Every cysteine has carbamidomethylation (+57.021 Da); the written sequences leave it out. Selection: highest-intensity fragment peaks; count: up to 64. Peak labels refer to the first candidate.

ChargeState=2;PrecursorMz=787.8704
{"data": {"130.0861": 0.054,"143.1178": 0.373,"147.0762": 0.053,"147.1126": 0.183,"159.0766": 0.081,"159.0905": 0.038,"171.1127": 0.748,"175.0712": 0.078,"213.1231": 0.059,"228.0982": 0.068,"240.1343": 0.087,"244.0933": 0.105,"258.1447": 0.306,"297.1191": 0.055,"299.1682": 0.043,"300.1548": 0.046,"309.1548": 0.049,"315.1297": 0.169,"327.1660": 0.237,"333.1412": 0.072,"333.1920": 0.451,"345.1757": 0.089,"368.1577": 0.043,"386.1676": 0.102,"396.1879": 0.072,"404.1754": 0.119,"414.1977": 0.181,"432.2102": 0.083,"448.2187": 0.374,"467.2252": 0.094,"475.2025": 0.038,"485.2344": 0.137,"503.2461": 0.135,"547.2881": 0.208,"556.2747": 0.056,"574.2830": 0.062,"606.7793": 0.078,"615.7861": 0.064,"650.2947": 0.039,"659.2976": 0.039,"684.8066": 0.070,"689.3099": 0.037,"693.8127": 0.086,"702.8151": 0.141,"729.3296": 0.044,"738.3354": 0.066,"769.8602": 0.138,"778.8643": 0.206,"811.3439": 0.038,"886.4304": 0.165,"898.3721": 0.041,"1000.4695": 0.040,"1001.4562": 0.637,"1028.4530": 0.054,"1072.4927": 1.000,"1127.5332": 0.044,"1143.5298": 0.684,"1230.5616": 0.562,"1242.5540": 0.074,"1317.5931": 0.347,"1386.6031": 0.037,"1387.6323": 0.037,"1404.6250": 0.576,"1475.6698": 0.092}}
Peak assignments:
130.0861 → y1-NH3
143.1178 → a2
147.0762 → internal-SS-CO
147.1126 → y1
159.0766 → internal-AS
159.0905 → imm. W
171.1127 → b2
175.0712 → internal-SS
240.1343 → b3-H2O
258.1447 → b3
327.1660 → b4-H2O
333.1412 → internal-ASSS
333.1920 → y2
345.1757 → b4
414.1977 → b5-H2O
432.2102 → b5
448.2187 → y3
485.2344 → b6-H2O
503.2461 → b6
547.2881 → y4
556.2747 → b7-H2O
574.2830 → b7
606.7793 → y11-H2O++
615.7861 → y11++
650.2947 → y12-H2O++
659.2976 → y12++
689.3099 → b8
693.8127 → y13-H2O++
702.8151 → y13++
729.3296 → y14-H2O++
738.3354 → y14++
778.8643 → parent-H2O++
886.4304 → y7
1001.4562 → y8
1028.4530 → b11
1072.4927 → y9
1143.5298 → y10
1230.5616 → y11
1242.5540 → b13
1317.5931 → y12
1404.6250 → y13
1475.6698 → y14
Top candidate: VASSSAADN[Ammonia-loss]EIVDWK [0.70]
Measured neutral mass: 1573.726 Da

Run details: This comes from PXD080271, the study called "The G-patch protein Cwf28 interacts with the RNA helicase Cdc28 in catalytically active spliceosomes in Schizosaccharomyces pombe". The specimen is from Schizosaccharomyces pombe. The digestion used trypsin. Data were collected with HCD fragmentation on LTQ Orbitrap Elite.